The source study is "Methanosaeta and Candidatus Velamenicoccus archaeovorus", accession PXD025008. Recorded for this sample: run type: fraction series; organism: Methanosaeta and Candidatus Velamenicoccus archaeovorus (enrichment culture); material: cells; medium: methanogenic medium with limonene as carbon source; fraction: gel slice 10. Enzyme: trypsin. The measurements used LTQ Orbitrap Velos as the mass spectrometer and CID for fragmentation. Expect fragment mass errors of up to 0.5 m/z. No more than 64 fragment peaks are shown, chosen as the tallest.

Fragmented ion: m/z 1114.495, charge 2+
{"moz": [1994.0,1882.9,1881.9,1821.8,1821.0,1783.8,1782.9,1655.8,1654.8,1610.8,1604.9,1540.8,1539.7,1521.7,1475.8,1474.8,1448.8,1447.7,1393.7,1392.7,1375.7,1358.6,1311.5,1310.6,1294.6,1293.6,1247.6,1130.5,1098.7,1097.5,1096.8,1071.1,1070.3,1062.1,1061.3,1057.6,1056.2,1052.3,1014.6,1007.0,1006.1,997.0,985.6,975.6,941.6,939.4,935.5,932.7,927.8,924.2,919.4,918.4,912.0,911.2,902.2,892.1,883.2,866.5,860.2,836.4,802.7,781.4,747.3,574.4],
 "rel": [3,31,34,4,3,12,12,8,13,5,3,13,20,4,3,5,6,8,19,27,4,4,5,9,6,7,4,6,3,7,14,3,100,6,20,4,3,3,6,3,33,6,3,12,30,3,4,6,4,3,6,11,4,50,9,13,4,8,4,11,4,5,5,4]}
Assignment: DYEPLYHPDYVFDQVEQA
Certainty: 99%
PTMs: none
Elemental formula: C103H138N22O34
Monoisotopic mass: 2226.9746 Da
Stretches of unproven order: D1-Y2, P4-L5, P8-D9
Ion assignments:
* 1070.3 = b17++
* 911.2 = y15++
* 1881.9 = b15+
* 1006.1 = b16++
* 1882.9 = b15+ isotope
* 941.6 = b15++
* 1392.7 = b11+
* 1539.7 = b12+
* 1393.7 = b11+ isotope
* 1654.8 = b13+
* 1540.8 = b12+ isotope
* 892.1 = b14++
* 975.6 = y16++
* 1783.8 = b14+ isotope
* 1782.9 = b14+
* 918.4 = b7+
* 836.4 = y7+
* 902.2 = y15-H2O++
* 1310.6 = y11+
* 1655.8 = b13+ isotope
* 1447.7 = y12+
* 1448.8 = y12+ isotope
* 1130.5 = b9+
* 919.4 = b7+ isotope
* 1311.5 = y11+ isotope
* 1610.8 = y13+
* 781.4 = b6+
* 1821.8 = y15+ isotope
* 574.4 = y5+
* 935.5 = y8+
* 1521.7 = b12-H2O+
* 1821.0 = y15+
* 1994.0 = b16-NH3+